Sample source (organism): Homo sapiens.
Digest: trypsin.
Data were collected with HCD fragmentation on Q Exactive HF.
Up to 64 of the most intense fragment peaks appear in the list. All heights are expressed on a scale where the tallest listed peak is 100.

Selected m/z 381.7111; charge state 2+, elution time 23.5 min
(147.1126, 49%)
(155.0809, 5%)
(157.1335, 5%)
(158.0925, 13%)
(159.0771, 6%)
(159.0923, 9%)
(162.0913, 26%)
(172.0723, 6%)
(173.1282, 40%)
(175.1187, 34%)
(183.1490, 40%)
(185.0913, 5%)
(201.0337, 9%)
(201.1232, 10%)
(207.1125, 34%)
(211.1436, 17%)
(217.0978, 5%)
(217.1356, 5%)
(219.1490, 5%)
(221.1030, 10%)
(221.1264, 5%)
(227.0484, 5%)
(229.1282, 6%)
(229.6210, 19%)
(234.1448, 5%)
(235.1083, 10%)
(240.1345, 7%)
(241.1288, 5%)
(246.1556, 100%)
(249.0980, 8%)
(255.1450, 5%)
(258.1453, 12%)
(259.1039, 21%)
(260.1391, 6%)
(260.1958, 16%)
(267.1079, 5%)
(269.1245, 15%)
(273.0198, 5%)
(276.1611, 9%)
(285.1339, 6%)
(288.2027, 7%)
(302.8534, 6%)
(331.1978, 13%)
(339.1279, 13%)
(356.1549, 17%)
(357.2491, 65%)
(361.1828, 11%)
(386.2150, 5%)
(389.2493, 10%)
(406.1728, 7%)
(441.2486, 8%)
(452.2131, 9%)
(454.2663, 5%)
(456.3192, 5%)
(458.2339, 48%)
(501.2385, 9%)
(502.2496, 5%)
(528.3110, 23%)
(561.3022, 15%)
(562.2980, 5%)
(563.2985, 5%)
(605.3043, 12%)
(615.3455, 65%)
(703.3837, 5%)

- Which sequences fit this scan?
  - FSGNPIK, probability 95%

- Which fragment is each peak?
  y1 147.1126 | y2 260.1958 | y3 357.2491 | y5 528.3110 | y6 615.3455 | b2 235.1083 | b4 406.1728 | y4-NH3 454.2663 | b2-H2O 217.0978 | a2 207.1125 | internal SGN 259.1039 | internal GNP 269.1245 | internal SGNP 356.1549

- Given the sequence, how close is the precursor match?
  m/z calculated: 381.7109. Resulting error: +0.6 ppm.

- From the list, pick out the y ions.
  y1, y2, y3, y5 and y6.